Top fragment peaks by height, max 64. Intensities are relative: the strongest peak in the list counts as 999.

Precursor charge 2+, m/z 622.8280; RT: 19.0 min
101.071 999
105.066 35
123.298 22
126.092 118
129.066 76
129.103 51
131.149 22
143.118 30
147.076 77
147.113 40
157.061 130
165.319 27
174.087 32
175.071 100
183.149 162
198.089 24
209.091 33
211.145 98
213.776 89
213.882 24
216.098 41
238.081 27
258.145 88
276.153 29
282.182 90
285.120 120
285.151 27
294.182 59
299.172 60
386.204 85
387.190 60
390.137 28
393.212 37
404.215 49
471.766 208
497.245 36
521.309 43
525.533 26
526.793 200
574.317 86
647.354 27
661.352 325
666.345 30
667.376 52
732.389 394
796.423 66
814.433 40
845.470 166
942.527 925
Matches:
1. SSQPLASK[Acetyl]QEK (0.99)
Modifications: acetylation on K8 | Mass error: +0.5 ppm | Bond coverage: 9 of 10 | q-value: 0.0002 | Measured neutral mass: 1243.641 Da
Assignments:
101.071 imm(Q)
126.092 imm(K(ac)-NH3)
129.103 y1-H2O
143.118 imm(K(ac))
147.076 a2
147.113 y1
157.061 b2-H2O
175.071 b2
183.149 internal-PL-CO
198.089 internal-SQ-H2O
211.145 internal-PL
216.098 internal-SQ
258.145 y2-H2O
276.153 y2
282.182 internal-PLA
285.120 b3-H2O
299.172 internal-K[Acetyl]Q
386.204 y3-H2O
387.190 y3-NH3
404.215 y3
471.766 y8++
526.793 y9-H2O++
574.317 y4
661.352 y5
667.376 internal-PLASK[Acetyl]Q
732.389 y6
845.470 y7
942.527 y8

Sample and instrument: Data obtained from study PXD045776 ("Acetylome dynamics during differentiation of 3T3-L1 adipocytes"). Organism: Mus musculus. Sample details: strain: 3T3-L1; material: differentiating adipocyte cells; extract: acetyl-lysine peptide immunoaffinity enrichment. The protein sample was treated with trypsin for digestion. These spectra were measured on Q Exactive HF.